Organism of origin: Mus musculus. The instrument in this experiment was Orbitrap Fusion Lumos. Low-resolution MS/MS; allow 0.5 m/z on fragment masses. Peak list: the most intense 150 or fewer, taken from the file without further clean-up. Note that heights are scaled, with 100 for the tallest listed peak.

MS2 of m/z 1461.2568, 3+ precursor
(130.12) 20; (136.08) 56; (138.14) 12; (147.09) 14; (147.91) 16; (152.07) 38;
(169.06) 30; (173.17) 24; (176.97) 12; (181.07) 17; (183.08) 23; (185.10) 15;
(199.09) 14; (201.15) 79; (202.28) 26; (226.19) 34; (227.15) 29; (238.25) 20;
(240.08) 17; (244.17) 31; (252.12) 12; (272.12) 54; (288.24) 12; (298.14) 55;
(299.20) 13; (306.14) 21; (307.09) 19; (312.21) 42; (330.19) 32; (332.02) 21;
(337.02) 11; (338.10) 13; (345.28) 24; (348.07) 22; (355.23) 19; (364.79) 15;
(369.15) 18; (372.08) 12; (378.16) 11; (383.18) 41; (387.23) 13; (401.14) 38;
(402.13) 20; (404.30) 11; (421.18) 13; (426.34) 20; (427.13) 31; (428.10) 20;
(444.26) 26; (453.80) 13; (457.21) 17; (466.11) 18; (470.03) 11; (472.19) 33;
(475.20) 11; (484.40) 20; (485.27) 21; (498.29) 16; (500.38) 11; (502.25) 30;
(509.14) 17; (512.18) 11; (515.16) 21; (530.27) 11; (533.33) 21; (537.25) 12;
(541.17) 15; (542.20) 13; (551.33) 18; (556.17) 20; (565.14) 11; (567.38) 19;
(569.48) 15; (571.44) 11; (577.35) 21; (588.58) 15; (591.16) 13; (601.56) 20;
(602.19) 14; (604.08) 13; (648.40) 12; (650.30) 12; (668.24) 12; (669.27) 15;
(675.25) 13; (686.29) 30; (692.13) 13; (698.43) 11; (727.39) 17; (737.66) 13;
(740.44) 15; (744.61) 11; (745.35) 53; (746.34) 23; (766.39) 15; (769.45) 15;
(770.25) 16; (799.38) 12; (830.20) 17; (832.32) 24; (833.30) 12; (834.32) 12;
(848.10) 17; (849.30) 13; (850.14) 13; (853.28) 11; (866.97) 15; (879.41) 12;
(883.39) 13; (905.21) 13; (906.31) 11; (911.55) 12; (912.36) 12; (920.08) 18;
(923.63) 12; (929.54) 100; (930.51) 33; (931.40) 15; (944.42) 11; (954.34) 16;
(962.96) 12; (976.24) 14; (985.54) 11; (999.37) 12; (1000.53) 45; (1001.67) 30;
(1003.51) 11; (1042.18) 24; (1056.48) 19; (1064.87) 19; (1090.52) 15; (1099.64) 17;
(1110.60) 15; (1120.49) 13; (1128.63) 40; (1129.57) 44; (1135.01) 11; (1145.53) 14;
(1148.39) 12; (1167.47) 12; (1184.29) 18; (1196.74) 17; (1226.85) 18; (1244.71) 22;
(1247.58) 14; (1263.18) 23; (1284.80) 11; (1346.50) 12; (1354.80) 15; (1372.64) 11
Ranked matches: no peptide assigned